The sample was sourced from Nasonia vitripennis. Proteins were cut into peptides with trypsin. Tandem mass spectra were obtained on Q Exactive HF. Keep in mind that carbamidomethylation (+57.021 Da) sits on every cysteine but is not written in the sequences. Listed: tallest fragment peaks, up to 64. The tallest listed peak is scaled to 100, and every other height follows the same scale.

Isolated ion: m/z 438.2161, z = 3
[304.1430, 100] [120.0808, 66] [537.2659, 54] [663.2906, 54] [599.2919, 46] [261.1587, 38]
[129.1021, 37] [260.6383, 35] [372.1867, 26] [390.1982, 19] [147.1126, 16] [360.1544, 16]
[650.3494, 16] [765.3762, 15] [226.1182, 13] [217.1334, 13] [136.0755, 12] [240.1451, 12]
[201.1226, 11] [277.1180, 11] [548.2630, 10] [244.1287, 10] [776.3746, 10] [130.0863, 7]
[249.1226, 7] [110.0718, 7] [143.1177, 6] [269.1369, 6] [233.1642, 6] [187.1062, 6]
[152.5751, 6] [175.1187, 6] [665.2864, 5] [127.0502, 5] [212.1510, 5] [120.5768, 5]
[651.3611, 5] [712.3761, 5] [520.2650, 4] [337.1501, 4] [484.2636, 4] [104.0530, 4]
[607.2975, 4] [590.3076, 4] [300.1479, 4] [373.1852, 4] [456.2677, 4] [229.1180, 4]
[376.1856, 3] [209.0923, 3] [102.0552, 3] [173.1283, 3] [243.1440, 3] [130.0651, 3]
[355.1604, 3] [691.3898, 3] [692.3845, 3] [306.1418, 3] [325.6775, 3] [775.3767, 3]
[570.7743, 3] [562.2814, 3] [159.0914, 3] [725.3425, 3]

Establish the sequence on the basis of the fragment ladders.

The neutral mass calculated from the precursor m/z 438.2161 and charge 3+ is 1311.626 Da.

Reading from the C-terminal end, the y series starts at water plus a proton (19.018):
y1 147.1126: +128.0948 = K
y2 261.1587: +114.0461 = N
y3 390.1982: +129.0395 = E
y4 537.2659: +147.0677 = F
y5 650.3494: +113.0835 = L/I
y6 765.3762: +115.0268 = D
From the last y ion to the intact peptide (MH+): 547.26 = a gap, left open

Reading the b ions from the N-terminus, with a proton (1.007) as the start:
b2 304.1430: +303.1357 = maybe M(+15.99) + R; order not shown
b4 548.2630: +244.1200 = maybe F + P, or L/I + M; order not shown
b5 663.2906: +115.0276 = D
b6 776.3746: +113.0840 = L/I

Partial sequence: <gap 303.1357><gap 244.1200>DLFENK. Read L as L or I.

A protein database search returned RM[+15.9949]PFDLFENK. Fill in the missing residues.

RM[+15.9949] weighs 303.137, for the gap of 303.1357.
PF weighs 244.121, for the gap of 244.1200.
Total: 1311.628 Da calculated, 1311.626 Da from the precursor.

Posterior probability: 99%
Peak assignments: immonium E = 102.0552, immonium M = 104.0530, immonium F = 120.0808, y1-H2O = 129.1021, y1-NH3 = 130.0863, y1 = 147.1126, b2++ = 152.5751, int. DL-CO = 201.1226, int. DL = 229.1180, b2-CH4SO = 240.1451, y2-H2O = 243.1440, y2-NH3 = 244.1287, int. FE-CO = 249.1226, y2 = 261.1587, y4++ = 269.1369, int. FE = 277.1180, b2 = 304.1430, y5++ = 325.6775, int. PFD = 360.1544, y3-H2O = 372.1867, int. FDL = 376.1856, y3 = 390.1982, b4-CH4SO = 484.2636, a4 = 520.2650, y4 = 537.2659, b4 = 548.2630, b5-CH4SO = 599.2919, y5 = 650.3494, b5 = 663.2906, b6-CH4SO = 712.3761, y6 = 765.3762, b6 = 776.3746